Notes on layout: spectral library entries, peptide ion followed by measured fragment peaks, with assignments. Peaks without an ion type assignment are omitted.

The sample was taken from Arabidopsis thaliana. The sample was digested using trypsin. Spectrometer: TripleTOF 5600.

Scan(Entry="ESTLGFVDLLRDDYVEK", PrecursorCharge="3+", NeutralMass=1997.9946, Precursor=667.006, peak_list=[(1999.01,11,"p"),(1782.93,10,"y15"),(1681.88,18,"y14"),(1568.80,100,"y13"),(1511.77,18,"y12"),(1364.71,22,"y11"),(1265.64,20,"y10"),(1150.60,5,"y9"),(633.32,7,"y10^2"),(617.29,7,"b6-H2O"),(538.29,8,"y4"),(470.22,12,"b5-H2O"),(413.20,13,"b4-H2O"),(300.12,15,"b3-H2O"),(276.16,11,"y2"),(258.14,16,"y2-H2O"),(199.07,5,"b2-H2O"),(147.11,6,"y1"),(136.08,5,"Y immonium"),(130.09,5,"y1-NH3"),(129.10,6,"y1-H2O"),(120.08,8,"F immonium")])
Probability: 99%

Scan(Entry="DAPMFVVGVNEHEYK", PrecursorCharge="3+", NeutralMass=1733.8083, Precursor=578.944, peak_list=[(1074.51,52,"y9"),(975.45,78,"y8"),(918.44,11,"y7"),(801.35,7,"y6-H2O"),(774.89,46,"y13^2"),(726.36,19,"y12^2"),(660.84,15,"y11^2"),(587.29,26,"y10^2"),(576.27,15,"y4"),(516.92,100,"y13^3"),(510.20,19,"internal NEHE"),(475.24,37,"internal PMFV"),(376.17,19,"internal PMF"),(310.18,19,"y2"),(284.12,15,"b3"),(120.08,22,"F immonium")])
Probability: 99%